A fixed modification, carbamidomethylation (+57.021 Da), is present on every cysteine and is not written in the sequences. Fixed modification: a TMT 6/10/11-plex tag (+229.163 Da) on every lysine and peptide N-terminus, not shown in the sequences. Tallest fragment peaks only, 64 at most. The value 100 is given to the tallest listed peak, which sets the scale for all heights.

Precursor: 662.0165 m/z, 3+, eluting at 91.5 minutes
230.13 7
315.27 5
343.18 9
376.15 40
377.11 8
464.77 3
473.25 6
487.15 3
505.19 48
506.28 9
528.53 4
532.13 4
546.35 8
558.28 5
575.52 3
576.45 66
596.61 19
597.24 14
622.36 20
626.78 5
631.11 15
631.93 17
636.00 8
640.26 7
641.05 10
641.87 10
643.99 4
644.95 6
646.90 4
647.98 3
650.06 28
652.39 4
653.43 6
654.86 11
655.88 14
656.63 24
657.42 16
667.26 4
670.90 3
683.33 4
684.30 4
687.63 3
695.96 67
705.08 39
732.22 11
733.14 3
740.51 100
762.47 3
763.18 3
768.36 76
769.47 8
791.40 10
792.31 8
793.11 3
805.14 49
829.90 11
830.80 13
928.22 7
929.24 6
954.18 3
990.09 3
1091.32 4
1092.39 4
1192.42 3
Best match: MEELPVYTSEAEK
Certainty: high
Mods: only the fixed ones
Theoretical neutral mass: 1983.0276 Da
Precursor error: +0.0 ppm
Share of listed intensity explained: 58%
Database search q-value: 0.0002
From protein: Cilia- and flagella-associated protein 36 (Cfap36, Q8C6E0)
Measured neutral mass: 1983.028 Da
Residues the ladder does not order: M1-E3, P5-V6
Matched peaks: 376.15 = y1, 377.11 = y1 M+1, 464.77 = b6++, 487.15 = y2-H2O, 505.19 = y2, 506.28 = y2 M+1, 546.35 = b7++, 558.28 = y3-H2O, 576.45 = y3, 596.61 = b8++, 626.78 = y9++, 631.11 = b9-H2O++, 640.26 = b9++, 655.88 = p-H2O+++, 683.33 = y10++, 695.96 = b10-H2O++, 705.08 = b10++ or y4, 732.22 = b4, 733.14 = b4 M+1, 740.51 = b11++, 805.14 = b12++, 928.22 = b6, 1091.32 = b7, 1192.42 = b8

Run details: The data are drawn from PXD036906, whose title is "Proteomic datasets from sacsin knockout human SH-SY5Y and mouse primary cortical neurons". The origin of the sample is Mus musculus. Protease: trypsin. Ion dissociation was performed by CID. MS2 resolution: low (0.5 m/z tolerance).